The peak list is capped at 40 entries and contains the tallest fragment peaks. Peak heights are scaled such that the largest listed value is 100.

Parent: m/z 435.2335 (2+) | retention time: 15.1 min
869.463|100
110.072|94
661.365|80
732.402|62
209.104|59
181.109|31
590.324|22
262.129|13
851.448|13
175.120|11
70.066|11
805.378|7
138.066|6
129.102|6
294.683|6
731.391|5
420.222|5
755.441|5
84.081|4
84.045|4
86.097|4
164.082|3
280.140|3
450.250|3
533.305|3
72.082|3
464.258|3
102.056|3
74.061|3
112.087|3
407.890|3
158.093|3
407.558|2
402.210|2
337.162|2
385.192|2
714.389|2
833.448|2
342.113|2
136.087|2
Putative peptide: HAAGITGSR (secure, 99%)
PTMs: none
Formula: C35H60N14O12
Monoisotopic mass: 868.4515 Da
Precursor mass error: +1.1 ppm
Backbone bonds with an ion: 6 of 8
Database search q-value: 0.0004
Identified fragments:
imm. T 74.061
imm. L/I 86.097
imm. H 110.072
imm. R-17 112.087
y1-17 158.093
y1 175.120
a2 181.109
b2 209.104
b3-18 262.129
b3 280.140
b4 337.162
y4-18 402.210
y4 420.222
b5 450.250
y5 533.305
y6 590.324
y7 661.365
y8-18 714.389
y8 732.402
prec 869.463

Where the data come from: Organism(s): Homo sapiens. Sample details: extract: MHC class I immunoprecipitated peptides. Prep note: protease digestion skipped. Instrument used: orbitrap.